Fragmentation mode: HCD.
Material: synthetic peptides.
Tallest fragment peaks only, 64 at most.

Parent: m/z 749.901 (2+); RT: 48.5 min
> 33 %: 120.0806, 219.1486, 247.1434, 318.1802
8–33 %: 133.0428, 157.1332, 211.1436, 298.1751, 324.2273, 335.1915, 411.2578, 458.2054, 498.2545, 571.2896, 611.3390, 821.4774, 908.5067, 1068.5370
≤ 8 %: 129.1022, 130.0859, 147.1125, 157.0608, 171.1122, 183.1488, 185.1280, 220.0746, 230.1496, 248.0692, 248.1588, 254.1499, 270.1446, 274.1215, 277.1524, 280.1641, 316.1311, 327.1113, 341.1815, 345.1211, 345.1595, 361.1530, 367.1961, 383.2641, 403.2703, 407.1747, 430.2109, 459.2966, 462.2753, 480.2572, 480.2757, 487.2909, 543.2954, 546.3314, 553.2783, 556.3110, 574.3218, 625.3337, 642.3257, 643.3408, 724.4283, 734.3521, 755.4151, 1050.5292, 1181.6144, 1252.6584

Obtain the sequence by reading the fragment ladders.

Neutral precursor mass: 1497.787 Da, from m/z 749.901 at charge 2+.

y series, read from the C-terminus, beginning at water plus a proton (19.018):
y1 147.1125: +128.0947 = K
y2 248.1588: +101.0463 = T
y3 335.1915: +87.0327 = S
y4 498.2545: +163.0630 = Y
y5 611.3390: +113.0845 = L/I
y6 724.4283: +113.0893 = L/I
y7 821.4774: +97.0491 = P
y8 908.5067: +87.0293 = S
y9 1068.5370: +160.0303 = C(+57.02)
y10 1181.6144: +113.0774 = L/I
y11 1252.6584: +71.0440 = A
MH+ minus the last y ion: 246.14 = possibly F + V (order not shown)

b ladder, read from the N-terminal end, beginning with a proton (1.007):
b2 247.1434: +246.1361 = possibly F + V (order not shown)
b3 318.1802: +71.0368 = A

That gives [246.1361]ALC[Carbamidomethyl]SPLLYSTK; these steps do not settle the rest. L = Leu or Ile.

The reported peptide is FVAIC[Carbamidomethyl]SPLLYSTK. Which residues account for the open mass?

- FV: calculated 246.137, observed 246.1361
Whole peptide: calculated 1497.790 Da, measured 1497.787.

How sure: high, 99%
Ions assigned: a2 = 219.1486 | b2 = 247.1434 | imm. F = 120.0806 | b3 = 318.1802 | y7 = 821.4774 | y4 = 498.2545 | int(AI-CO) = 157.1332 | y9 = 1068.5370 | y3 = 335.1915 | y5 = 611.3390 | y8 = 908.5067 | int(PLL) = 324.2273 | int(IC[Carbamidomethyl]SP) = 458.2054 | int(PL) = 211.1436 | imm. C(cam) = 133.0428 | int(SPLL) = 411.2578 | int(SPL) = 298.1751 | y11 = 1252.6584 | int(PL-CO) = 183.1488 | int(C[Carbamidomethyl]S) = 248.0692 | y2 = 248.1588 | int(PLLYS) = 574.3218 | int(AI) = 185.1280 | int(PLLY) = 487.2909 | y1 = 147.1125 | y10 = 1181.6144 | int(C[Carbamidomethyl]S-CO) = 220.0746 | int(AIC[Carbamidomethyl]) = 345.1595 | y1-H2O = 129.1022 | int(C[Carbamidomethyl]SP) = 345.1211 | int(C[Carbamidomethyl]SP-H2O) = 327.1113 | y6 = 724.4283 | int(SPL-H2O) = 280.1641 | int(IC[Carbamidomethyl]) = 274.1215 | y2-H2O = 230.1496 | int(LY) = 277.1524 | int(VA) = 171.1122 | y1-NH3 = 130.0859 | y9-H2O = 1050.5292 | int(IC[Carbamidomethyl]S) = 361.1530